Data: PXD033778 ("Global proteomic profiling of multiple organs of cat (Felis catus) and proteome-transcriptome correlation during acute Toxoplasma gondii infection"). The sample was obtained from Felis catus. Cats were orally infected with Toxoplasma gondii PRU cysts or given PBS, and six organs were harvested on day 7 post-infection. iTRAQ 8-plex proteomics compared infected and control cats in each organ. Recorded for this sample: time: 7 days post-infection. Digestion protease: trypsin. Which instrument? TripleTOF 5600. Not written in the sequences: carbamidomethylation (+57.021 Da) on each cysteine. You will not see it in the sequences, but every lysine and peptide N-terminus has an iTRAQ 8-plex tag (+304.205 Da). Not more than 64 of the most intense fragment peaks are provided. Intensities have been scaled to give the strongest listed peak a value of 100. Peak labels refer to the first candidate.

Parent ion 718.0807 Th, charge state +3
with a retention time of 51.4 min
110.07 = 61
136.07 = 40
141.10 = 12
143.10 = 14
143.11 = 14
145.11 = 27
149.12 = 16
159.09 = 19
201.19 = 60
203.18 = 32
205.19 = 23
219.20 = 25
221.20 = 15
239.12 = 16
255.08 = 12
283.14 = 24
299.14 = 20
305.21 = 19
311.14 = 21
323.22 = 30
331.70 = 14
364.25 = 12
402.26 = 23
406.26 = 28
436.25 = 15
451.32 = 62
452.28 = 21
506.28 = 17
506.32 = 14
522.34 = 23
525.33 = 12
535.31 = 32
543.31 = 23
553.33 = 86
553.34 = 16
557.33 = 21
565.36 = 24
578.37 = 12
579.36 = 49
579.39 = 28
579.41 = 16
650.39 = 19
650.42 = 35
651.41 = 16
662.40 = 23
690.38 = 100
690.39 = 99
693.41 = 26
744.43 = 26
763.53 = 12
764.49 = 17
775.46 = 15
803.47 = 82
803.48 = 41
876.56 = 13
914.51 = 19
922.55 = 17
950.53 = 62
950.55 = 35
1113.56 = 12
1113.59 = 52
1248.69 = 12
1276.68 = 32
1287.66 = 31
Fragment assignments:
Imm-H: 110.07
Imm-Y: 136.07
b(1): 406.26
y(1): 451.32
a(2): 525.33
b(2)-H2O: 535.31
b(2): 553.33
y(3): 579.39
y(4): 650.42
a(3): 662.40
b(3): 690.39
b(4): 803.47
a(5): 922.55
b(5): 950.55
b(6): 1113.59
b(7): 1276.68
Hits:
#1 TFHIFYYLIAGAK (confidence 99%)
Mods: only the fixed ones | Molecular formula: C92[13C]14H158N22[15N]2O23 | Share of listed intensity explained: 39% | From protein: Myosin heavy chain 11 (MYH11, A0ABI7XLU1) | Residues: 287-299 | Species: Felis catus | Measured neutral mass: 2151.220 Da